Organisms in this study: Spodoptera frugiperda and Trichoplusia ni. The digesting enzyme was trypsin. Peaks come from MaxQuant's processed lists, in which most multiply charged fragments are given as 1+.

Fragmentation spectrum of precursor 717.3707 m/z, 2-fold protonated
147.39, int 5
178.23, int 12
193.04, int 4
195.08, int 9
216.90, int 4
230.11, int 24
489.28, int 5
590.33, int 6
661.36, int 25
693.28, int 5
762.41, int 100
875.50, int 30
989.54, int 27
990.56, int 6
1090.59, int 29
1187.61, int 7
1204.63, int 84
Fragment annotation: 230.11 = b2 | 489.28 = y4 | 590.33 = y5 | 661.36 = y6 | 762.41 = y7 | 875.50 = y8 | 989.54 = y9 | 1090.59 = y10 | 1187.61 = y11-NH3 | 1204.63 = y11
Putative peptide: TQNTNITATTVNR
Certainty: secure, 99%
Modified residues: none | Molecular formula: C57H100N20O23 | Theoretical neutral mass: 1432.7270 Da | Precursor error: -0.1 ppm | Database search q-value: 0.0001 | From protein: DNA topoisomerase (LOC113491870, A0A7E5V9A9) | Protein positions: 764-776 | Organism: Trichoplusia ni | Precursor neutral mass: 1432.727 Da